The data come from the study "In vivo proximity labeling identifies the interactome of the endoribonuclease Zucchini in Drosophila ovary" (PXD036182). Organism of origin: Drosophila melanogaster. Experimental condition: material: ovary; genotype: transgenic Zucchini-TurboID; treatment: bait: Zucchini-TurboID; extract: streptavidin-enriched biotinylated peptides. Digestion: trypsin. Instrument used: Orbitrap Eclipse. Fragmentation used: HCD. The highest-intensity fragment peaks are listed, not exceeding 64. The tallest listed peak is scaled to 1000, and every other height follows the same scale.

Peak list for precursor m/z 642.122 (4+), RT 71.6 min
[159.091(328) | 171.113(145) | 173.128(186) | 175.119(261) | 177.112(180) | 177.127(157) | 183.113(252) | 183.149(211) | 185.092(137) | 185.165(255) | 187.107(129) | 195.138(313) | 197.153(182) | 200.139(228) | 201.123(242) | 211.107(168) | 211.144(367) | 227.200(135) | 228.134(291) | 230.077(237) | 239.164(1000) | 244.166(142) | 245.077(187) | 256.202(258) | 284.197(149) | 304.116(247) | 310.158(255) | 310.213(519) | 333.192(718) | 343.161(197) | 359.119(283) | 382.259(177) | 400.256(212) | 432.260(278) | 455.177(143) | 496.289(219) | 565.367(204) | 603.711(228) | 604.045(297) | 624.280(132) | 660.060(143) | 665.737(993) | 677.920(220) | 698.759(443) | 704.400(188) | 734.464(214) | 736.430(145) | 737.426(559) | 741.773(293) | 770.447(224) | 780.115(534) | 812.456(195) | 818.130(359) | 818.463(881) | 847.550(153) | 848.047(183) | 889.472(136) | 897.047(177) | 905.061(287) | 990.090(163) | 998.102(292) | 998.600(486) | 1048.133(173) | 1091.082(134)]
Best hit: INDEVWDLLLTLAKVRRVNAAR, 0.90
PTMs: none
Bond coverage: 10 of 21
Protein's organism: Drosophila melanogaster
Order taken from the database: T11-A21
Fragment matches: 175.119 -> y1; 677.920 -> y12(2+); 734.464 -> y13(2+); 847.550 -> y15(2+); 565.367 -> y15(3+); 905.061 -> y16(2+); 603.711 -> y16(3+); 998.102 -> y17(2+); 665.737 -> y17(3+); 698.759 -> y18(3+); 741.773 -> y19(3+); 780.115 -> y20(3+); 818.130 -> y21(3+); 228.134 -> b2; 343.161 -> b3; 211.107 -> b2-NH3; 455.177 -> b4-NH3; 200.139 -> a2; 359.119 -> internal NDE; 159.091 -> immonium W; 604.045 -> y16(3+) 13C; 818.463 -> y21(3+) 13C; 848.047 -> y15(2+) 13C; 998.600 -> y17(2+) 13C